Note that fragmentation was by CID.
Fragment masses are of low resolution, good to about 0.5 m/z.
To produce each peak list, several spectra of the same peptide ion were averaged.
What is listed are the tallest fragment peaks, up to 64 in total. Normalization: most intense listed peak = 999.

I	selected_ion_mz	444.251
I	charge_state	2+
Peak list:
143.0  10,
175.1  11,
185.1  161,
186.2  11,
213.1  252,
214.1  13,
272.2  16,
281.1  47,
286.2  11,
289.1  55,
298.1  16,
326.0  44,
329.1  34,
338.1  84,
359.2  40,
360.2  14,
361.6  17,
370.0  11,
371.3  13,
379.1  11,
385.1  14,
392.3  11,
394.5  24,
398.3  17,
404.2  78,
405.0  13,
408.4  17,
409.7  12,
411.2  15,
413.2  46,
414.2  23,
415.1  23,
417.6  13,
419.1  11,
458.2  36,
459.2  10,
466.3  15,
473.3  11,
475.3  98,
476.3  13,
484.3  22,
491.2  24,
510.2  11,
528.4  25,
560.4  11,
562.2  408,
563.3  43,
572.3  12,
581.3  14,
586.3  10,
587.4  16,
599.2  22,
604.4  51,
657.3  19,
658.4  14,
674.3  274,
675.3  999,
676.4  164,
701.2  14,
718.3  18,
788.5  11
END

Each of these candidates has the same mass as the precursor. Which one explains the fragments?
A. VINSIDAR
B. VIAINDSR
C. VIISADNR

Answer: C

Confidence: confident, 99%
Fragment assignments: 289.1 -> y2, 404.2 -> y3, 475.3 -> y4, 562.2 -> y5, 675.3 -> y6, 338.1 -> y6++, 213.1 -> b2, 413.2 -> b4, 484.3 -> b5, 599.2 -> b6, 458.2 -> y4-NH3, 329.1 -> y6-H2O++, 185.1 -> a2, 459.2 -> y4-NH3 isotope, 476.3 -> y4 isotope, 563.3 -> y5 isotope, 676.4 -> y6 isotope